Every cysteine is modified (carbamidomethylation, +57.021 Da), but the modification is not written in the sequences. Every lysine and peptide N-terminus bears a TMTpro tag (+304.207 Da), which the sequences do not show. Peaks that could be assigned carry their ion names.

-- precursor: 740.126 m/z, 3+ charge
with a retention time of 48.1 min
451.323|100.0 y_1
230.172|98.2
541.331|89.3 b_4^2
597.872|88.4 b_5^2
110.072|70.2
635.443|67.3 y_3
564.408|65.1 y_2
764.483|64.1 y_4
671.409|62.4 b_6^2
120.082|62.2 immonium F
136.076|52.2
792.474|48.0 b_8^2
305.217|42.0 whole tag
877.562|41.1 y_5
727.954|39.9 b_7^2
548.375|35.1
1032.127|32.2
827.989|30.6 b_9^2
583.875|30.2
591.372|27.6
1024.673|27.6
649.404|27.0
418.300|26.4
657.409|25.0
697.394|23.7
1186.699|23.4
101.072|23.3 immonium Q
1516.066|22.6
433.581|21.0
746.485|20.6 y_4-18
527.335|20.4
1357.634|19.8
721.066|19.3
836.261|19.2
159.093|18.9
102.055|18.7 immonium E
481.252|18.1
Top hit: SKEQLFLEALK - 99%
Mods: only the fixed ones
Matched intensity: 57%
Backbone bonds with an ion: 7 of 10
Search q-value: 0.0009
From protein: IgG receptor FcRn large subunit p51 (Fcgrt, Q61559)
Taxon: Mus musculus

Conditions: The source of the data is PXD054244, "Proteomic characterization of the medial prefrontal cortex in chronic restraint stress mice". Sampled organism(s): Mus musculus. Sample details: material: medial prefrontal cortex. Enzyme used for proteolysis: trypsin. For these measurements the instrument was Orbitrap Fusion Lumos.